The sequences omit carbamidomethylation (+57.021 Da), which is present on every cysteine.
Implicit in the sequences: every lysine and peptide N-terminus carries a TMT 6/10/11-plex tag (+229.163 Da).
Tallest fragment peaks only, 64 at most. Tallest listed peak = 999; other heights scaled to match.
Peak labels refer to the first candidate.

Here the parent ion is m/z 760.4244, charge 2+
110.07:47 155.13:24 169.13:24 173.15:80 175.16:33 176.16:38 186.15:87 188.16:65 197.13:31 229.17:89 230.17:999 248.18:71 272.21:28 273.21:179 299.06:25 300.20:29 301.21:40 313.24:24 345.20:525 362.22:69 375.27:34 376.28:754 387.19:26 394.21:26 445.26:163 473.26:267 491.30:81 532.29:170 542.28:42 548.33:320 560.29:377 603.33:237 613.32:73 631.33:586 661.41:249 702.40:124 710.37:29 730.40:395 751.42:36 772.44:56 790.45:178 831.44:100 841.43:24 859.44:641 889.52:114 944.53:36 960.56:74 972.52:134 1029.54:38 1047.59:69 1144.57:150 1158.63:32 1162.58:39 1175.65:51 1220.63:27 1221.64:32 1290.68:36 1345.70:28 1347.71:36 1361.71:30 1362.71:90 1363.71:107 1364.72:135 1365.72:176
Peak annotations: 230.17 [whole tag], 376.28 [y1], 491.30 [y2], 548.33 [y3], 661.41 [y4], 751.42 [precursor-H2O(2+)], 772.44 [y5-NH3], 831.44 [a5], 841.43 [b5-H2O], 859.44 [b5], 944.53 [a6], 972.52 [b6], 1029.54 [b7], 1144.57 [b8]
First choice: ECIVQIGDK
Estimated probability: 90%
Modified residues: only the fixed ones | Precursor error: -9.1 ppm | Matched intensity: 41% | Observed mass: 1518.834 Da

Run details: Species: Mus musculus. Sample conditions: strain: C57BL/6J; material: pancreatic islets.